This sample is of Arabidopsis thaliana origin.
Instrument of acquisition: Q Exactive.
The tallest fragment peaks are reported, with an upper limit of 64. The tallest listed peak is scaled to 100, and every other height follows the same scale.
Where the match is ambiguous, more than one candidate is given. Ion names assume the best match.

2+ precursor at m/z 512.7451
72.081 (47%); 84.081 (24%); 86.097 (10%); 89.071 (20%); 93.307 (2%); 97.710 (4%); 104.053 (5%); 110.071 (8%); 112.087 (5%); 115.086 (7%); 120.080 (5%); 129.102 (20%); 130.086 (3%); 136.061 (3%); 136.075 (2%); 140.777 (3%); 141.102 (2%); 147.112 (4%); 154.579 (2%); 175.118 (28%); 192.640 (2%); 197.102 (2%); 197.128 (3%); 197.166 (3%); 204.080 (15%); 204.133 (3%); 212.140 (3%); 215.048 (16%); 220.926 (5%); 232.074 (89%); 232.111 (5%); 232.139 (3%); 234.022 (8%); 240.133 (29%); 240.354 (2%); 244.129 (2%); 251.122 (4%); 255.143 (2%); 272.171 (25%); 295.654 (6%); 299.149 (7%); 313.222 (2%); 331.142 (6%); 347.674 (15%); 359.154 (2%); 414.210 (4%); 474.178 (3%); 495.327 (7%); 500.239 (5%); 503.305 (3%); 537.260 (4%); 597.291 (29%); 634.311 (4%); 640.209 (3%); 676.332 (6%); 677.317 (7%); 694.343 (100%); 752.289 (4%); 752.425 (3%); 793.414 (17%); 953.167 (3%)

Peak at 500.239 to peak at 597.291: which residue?
A difference of 97.052 is observed; it matches proline (P), residue mass 97.053.

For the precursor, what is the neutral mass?
1023.476 Da, the result of (m/z minus 1.00728) times 2.

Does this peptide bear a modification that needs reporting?
The answer is yes: carbamidomethylation on C2.

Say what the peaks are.
175.118,y1
500.239,y4
597.291,y5
299.149,y5++
694.343,y6
347.674,y6++
793.414,y7
232.074,b2
331.142,b3
677.317,y6-NH3
204.080,a2
197.128,internal VP
72.081,immonium V
104.053,immonium M
110.071,immonium H
112.087,immonium R-NH3

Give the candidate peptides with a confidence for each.
1) AC[+57.0215]VPPGMHR (prob. 99%)

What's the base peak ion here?
Peak at m/z 694.343, assigned y6: the last 6 residues (PPGMHR), charge 1+.